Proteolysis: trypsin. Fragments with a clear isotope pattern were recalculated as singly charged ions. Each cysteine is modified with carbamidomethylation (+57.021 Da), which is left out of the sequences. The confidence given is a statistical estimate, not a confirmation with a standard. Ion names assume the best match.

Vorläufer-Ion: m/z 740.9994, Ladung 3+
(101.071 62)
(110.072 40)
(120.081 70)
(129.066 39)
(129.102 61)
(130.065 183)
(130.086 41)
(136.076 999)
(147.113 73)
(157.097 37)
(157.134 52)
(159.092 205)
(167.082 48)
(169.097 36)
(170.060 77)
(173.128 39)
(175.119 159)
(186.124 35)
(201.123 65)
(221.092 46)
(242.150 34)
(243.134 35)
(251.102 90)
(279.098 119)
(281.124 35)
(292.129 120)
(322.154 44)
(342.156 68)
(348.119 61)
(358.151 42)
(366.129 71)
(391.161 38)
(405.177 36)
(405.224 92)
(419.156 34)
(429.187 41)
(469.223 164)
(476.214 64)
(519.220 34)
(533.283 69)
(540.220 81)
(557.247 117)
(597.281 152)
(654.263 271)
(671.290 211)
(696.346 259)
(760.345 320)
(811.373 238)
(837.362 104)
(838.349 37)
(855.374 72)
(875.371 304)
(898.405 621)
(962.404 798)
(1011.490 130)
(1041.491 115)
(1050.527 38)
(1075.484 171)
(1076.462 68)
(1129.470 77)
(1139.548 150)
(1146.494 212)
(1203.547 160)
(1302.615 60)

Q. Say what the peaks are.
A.
101.07 Imm-Q
120.08 Imm-F
129.07 int. GA
136.08 Imm-Y
159.09 Imm-W
173.13 int. LS-CO
175.12 y1
201.12 int. LS
221.09 int. YG
242.15 int. GAL
251.10 int. SY
279.10 int. DY
292.13 int. YQ
322.15 y2
348.12 int. SDY-H2O
358.15 b3
366.13 int. SDY
405.18 int. PSYG
405.22 y3-CH4SO
429.19 b4
469.22 y3
476.21 int. PSYGA
533.28 y4-CH4SO
540.22 b5-NH3
557.25 b5
597.28 y4
654.26 b6-NH3
671.29 b6
696.35 y5-CH4SO
760.35 y5
811.37 y6-CH4SO
837.36 b8-H2O
838.35 b8-NH3
855.37 b8
875.37 y6
898.41 y7-CH4SO
962.40 y7
1011.49 y8-CH4SO
1075.48 y8
1129.47 b11-NH3
1139.55 y10-CH4SO
1146.49 b11
1203.55 y10
1302.62 y11-CH4SO

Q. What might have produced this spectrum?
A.
* WGNAQNPSYGALSDYQFM[Oxidation]R (0.99)

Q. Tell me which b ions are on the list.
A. b3, b4, b5, b6, b8 and b11.

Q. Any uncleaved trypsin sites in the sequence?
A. Count: 0.

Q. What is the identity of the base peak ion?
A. Peak at m/z 136.076, assigned Imm-Y: the immonium ion of tyrosine.